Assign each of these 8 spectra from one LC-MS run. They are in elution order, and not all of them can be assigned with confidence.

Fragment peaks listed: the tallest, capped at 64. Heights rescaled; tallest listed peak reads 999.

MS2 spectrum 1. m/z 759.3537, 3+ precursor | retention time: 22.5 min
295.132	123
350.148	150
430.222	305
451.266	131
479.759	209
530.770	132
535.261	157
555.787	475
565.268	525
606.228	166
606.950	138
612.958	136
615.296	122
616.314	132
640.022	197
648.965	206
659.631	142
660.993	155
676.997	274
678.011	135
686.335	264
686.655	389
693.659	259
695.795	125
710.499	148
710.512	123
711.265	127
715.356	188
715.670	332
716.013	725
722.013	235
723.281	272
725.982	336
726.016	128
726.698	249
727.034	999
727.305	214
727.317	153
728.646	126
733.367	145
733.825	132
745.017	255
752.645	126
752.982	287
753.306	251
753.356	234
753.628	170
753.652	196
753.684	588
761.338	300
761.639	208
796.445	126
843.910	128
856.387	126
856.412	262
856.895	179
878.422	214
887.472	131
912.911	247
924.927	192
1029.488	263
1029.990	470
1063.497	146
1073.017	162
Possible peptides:
* TPTHQPPKPGS[Phospho]PGRPAC[Carbamidomethyl]PLSN (prob. 0.55)
Interpreted peaks: y4 at 430.22, QPPK internal at 451.27, b11-H3PO4²⁺ at 555.79, b5 at 565.27, precursor-H3PO4³⁺ at 726.70, precursor-H2O³⁺ at 753.36, precursor-NH3³⁺ at 753.68, b16²⁺ at 843.91, y16²⁺ at 856.41, b8 at 887.47, b20-H2O²⁺ at 1063.50

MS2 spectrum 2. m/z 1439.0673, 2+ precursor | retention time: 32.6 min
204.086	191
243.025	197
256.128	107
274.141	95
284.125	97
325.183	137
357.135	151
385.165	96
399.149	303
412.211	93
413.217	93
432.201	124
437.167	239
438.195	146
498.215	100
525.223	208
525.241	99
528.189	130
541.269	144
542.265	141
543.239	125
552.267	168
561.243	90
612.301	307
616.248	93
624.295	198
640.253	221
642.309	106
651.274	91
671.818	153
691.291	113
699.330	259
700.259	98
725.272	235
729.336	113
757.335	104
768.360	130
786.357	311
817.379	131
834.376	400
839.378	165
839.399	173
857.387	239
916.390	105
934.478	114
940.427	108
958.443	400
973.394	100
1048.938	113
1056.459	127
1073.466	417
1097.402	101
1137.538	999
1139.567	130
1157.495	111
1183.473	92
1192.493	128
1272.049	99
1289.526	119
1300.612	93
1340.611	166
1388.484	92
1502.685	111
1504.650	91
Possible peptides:
* SPVQEASSATDTDTNS[Phospho]QEDPADTASVSS (prob. 0.75)
* SPVQEASSATDTDT[Phospho]NSQEDPADTASVSS (prob. 0.10)
The doubt is over which residue is modified.
Interpreted peaks (first sequence): y3-H2O at 274.14, PVQ internal at 325.18, DPAD internal at 399.15, b4 at 412.21, y5-H2O at 432.20, b5 at 541.27, PADTAS internal at 543.24, b6 at 612.30, b7 at 699.33, b8-H2O at 768.36, b8 at 786.36, y9 at 834.38, b9-H2O at 839.40, b9 at 857.39, b10-H2O at 940.43, b10 at 958.44, b11-NH3 at 1056.46, b11 at 1073.47, b12-NH3 at 1157.50, b13 at 1289.53, b15 at 1504.65

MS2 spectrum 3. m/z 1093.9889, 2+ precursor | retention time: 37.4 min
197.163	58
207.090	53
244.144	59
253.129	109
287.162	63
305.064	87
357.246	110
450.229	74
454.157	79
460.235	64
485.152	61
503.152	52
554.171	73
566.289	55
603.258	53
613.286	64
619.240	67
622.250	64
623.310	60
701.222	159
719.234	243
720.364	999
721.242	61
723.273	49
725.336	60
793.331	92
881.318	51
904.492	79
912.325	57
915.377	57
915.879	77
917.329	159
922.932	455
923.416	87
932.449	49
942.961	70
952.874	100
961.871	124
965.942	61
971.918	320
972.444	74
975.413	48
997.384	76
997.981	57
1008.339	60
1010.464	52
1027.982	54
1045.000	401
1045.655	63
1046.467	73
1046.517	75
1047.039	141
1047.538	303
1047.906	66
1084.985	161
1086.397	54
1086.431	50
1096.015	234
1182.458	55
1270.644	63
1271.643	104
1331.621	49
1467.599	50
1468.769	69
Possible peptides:
* HS[Phospho]PTSEPTPPGDALPPVSSPH (prob. 0.85)
Interpreted peaks: b2-H3PO4 at 207.09, y2 at 253.13, b2 at 305.06, b4-H2O at 485.15, y6 at 623.31, b6-H2O at 701.22, b6 at 719.23, y7 at 720.36, y9 at 904.49, b8 at 917.33, precursor-H3PO4²⁺ at 1045.00, precursor-H2O²⁺ at 1084.99, y13 at 1270.64, b14 at 1467.60, y15 at 1468.77

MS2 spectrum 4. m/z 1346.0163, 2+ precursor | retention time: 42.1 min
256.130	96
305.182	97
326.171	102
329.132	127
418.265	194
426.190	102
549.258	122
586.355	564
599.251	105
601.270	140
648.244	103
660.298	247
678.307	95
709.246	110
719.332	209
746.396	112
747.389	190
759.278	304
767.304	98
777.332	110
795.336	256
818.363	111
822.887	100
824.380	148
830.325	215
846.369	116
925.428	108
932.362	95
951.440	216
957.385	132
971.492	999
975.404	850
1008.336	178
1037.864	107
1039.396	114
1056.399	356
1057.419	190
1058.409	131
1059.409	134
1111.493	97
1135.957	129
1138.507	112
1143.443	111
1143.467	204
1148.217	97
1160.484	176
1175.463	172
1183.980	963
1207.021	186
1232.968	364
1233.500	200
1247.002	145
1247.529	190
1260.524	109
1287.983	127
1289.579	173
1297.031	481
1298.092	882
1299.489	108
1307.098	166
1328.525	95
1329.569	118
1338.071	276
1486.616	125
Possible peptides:
* PEPPVSGEMDDNS[Phospho]LSPEAC[Carbamidomethyl]YEC[Carbamidomethyl]K (prob. 0.55)
* PEPPVS[Phospho]GEMDDNSLSPEAC[Carbamidomethyl]YEC[Carbamidomethyl]K (prob. 0.20)
* PEPPVSGEMDDNSLS[Phospho]PEAC[Carbamidomethyl]YEC[Carbamidomethyl]K (prob. 0.15)
The doubt is over which residue is modified.
Interpreted peaks (first sequence): y4 at 599.25, y5 at 759.28, y6 at 830.33, y8-NH3 at 1039.40, y8 at 1056.40, y9 at 1143.44, y21-H3PO4²⁺ at 1183.98, y21²⁺ at 1232.97, precursor-H3PO4²⁺ at 1297.03

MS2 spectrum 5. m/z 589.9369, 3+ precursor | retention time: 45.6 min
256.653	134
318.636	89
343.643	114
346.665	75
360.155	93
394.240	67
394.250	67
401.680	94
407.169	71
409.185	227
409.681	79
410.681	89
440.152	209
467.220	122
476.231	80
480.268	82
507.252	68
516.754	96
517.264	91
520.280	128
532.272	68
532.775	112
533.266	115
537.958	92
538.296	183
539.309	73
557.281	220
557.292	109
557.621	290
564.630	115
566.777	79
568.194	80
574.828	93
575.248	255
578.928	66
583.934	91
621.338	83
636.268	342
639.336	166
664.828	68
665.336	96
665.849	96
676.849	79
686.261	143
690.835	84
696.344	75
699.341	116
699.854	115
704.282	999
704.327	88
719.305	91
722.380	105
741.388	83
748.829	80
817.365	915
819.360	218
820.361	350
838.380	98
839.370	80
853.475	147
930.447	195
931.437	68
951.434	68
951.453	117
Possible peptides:
* SGKS[Phospho]PVTTLLEC[Carbamidomethyl]MHK (prob. 0.95)
Interpreted peaks: b6²⁺ at 318.64, y5-H2O²⁺ at 343.64, b7-H2O²⁺ at 360.16, y6²⁺ at 409.19, b8-H2O²⁺ at 410.68, b4 at 440.15, b9-H2O²⁺ at 467.22, b9²⁺ at 476.23, y8-H2O²⁺ at 507.25, b10²⁺ at 532.78, b6-H3PO4 at 538.30, precursor-H3PO4³⁺ at 557.28, y9²⁺ at 566.78, y4 at 575.25, precursor-H2O³⁺ at 583.93, b6 at 636.27, b7-H3PO4 at 639.34, y11²⁺ at 664.83, y5-H2O at 686.26, y12-H3PO4²⁺ at 699.34, y5 at 704.28, b7-H2O at 719.31, y6 at 817.37, b8-H2O at 820.36, b8 at 838.38, b9-H3PO4 at 853.48, y7 at 930.45, b9 at 951.45

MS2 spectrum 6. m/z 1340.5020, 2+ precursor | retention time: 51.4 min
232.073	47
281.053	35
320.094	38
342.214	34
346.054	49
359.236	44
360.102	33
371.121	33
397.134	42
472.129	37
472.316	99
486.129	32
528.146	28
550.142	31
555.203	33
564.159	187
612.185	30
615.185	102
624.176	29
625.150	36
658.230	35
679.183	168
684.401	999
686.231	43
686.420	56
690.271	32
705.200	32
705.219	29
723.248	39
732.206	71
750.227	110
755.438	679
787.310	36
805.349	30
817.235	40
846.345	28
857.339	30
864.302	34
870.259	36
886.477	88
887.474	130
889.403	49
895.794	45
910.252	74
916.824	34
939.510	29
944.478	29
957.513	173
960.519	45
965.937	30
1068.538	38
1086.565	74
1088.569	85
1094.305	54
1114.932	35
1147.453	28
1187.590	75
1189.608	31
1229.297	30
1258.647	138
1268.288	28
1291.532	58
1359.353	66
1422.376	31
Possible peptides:
* M[Oxidation]GDDEDAC[Carbamidomethyl]S[Phospho]DTEATEAMAPDILAR (prob. 0.85)
* M[Oxidation]GDDEDAC[Carbamidomethyl]SDT[Phospho]EATEAMAPDILAR (prob. 0.15)
The doubt is over which residue is modified.
Interpreted peaks (first sequence): AC[Carbamidomethyl] internal at 232.07, b3 at 320.09, y3-NH3 at 342.21, y3 at 359.24, DDE internal at 360.10, b4-CH4SO at 371.12, y4 at 472.32, b5 at 564.16, b6-CH4SO at 615.19, b6 at 679.18, y6 at 684.40, b7-H2O at 732.21, b7 at 750.23, y7 at 755.44, y8 at 886.48, b8 at 910.25, y9-H2O at 939.51, y9 at 957.51, y10-H2O at 1068.54, y10 at 1086.57, b10-H3PO4 at 1094.31, y20-NH3²⁺ at 1114.93, y11 at 1187.59, y12 at 1258.65, precursor-H3PO4²⁺ at 1291.53, b12 at 1422.38

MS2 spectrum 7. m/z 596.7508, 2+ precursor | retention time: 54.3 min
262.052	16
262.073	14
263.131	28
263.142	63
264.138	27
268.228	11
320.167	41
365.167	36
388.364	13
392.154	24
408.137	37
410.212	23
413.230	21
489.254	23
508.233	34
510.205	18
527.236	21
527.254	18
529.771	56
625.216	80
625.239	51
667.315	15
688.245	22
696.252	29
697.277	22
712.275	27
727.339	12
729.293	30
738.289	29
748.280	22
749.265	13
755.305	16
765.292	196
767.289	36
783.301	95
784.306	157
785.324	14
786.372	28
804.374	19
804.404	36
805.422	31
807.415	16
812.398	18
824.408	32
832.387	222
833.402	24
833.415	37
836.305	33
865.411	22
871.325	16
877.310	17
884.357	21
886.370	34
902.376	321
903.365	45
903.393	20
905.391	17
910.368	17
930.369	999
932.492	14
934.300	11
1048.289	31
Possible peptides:
* SRS[Phospho]VDSAFPF (prob. 0.50)
* S[Phospho]RSVDSAFPF (prob. 0.45)
The doubt is over which residue is modified.
Interpreted peaks (first sequence): y2 at 263.14, b7²⁺ at 392.15, y3 at 410.21, b4 at 510.21, b5-H3PO4 at 527.25, b5 at 625.24, b6 at 712.28, a7 at 755.31, b7-H2O at 765.29, b7 at 783.30, b8-H3PO4 at 832.39, a8 at 902.38, b8 at 930.37

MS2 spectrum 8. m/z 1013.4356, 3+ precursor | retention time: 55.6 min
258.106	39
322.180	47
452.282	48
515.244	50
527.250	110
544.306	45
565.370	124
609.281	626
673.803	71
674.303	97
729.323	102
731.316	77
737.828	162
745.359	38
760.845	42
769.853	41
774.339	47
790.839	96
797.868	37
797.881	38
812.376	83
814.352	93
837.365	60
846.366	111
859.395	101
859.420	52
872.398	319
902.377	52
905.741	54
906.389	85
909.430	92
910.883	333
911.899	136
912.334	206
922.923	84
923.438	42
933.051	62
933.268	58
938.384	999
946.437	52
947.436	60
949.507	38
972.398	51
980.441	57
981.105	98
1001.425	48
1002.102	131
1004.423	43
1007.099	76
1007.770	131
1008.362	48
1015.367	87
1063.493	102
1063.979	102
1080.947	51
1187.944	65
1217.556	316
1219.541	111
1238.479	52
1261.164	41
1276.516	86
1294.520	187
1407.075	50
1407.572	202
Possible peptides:
* AIGSGESET[Phospho]PPSTPTAQEPSSSGGFEFFR via the M+1 peak (prob. 0.80)
* AIGSGES[Phospho]ETPPSTPTAQEPSSSGGFEFFR via the M+1 peak (prob. 0.05)
The doubt is over which residue is modified.
Interpreted peaks (first sequence): b6 at 515.24, y11²⁺ at 609.28, y12²⁺ at 673.80, y12²⁺ 13C at 674.30, y13-NH3²⁺ at 729.32, b8 at 731.32, y13²⁺ at 737.83, y5 at 745.36, b9-H3PO4 at 814.35, y16²⁺ at 872.40, b9 at 912.33, y17²⁺ at 922.92, y8 at 946.44, y8 13C at 947.44, precursor-H3PO4³⁺ at 980.44, precursor-H2O³⁺ at 1007.10, y20²⁺ at 1063.49, y11 at 1217.56, b13-H2O at 1276.52, b13 at 1294.52

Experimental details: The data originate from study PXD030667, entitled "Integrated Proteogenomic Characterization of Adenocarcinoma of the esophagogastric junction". Sample organism: Homo sapiens. Peptides were produced with trypsin as the protease. Measured on autoflex.